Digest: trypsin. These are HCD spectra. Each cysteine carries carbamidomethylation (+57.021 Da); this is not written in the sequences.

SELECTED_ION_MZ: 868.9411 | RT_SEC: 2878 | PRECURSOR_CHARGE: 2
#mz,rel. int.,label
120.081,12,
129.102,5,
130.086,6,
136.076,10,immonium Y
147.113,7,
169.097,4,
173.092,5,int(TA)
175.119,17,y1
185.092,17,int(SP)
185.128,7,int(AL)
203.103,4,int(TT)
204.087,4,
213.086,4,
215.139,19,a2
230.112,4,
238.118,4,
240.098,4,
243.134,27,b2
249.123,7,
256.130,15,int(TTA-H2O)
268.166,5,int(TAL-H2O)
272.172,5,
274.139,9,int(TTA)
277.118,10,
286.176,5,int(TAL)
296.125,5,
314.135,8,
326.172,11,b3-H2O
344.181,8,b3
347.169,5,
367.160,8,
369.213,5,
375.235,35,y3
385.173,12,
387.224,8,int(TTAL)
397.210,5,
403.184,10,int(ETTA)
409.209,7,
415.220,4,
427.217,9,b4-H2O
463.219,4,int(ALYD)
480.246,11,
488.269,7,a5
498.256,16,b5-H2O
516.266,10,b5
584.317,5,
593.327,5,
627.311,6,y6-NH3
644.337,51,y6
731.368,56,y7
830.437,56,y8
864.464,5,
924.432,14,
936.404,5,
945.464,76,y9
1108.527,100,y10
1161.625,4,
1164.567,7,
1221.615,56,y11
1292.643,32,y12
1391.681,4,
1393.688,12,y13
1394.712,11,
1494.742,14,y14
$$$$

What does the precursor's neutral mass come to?
By the relation M = (m/z − 1.00728) × 2, M is 1735.868 Da.

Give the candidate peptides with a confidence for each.
LETTALYDVSPGDSIR (very strong, 99%)